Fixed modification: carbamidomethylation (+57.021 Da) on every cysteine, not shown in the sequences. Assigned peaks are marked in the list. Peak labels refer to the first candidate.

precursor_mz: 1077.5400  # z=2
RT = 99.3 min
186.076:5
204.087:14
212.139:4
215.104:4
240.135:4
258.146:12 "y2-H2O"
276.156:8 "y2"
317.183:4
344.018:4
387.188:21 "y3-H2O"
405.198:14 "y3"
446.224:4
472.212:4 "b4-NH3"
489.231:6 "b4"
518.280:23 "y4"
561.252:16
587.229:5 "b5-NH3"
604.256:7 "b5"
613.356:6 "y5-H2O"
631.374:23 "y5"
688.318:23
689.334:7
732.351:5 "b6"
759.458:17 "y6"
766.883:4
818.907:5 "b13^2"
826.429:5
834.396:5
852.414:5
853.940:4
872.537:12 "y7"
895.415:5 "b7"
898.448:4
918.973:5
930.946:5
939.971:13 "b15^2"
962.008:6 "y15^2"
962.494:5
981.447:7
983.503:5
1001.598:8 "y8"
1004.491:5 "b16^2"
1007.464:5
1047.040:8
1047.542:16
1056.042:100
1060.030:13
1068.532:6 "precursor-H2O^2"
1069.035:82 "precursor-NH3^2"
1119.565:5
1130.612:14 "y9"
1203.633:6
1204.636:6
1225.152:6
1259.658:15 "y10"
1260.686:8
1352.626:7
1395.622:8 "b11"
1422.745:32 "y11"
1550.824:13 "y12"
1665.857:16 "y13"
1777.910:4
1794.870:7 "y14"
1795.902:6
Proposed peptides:
- [Carbamyl]-STKEDKYEEEIKLLEEK (99%)
Theoretical neutral mass: 2153.0740 Da | Error: -3.9 ppm | Explained intensity: 55% | Protein match: Tropomyosin beta chain (TPM2, P07951) | Protein positions: 215-231 | Organism: Homo sapiens | Precursor neutral mass: 2153.065 Da

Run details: Organism(s): Homo sapiens. The sample: material: saphenous vein tissue; clinical group: varicose vein; extract: 4 M guanidine hydrochloride extract. Fragmentation used: HCD.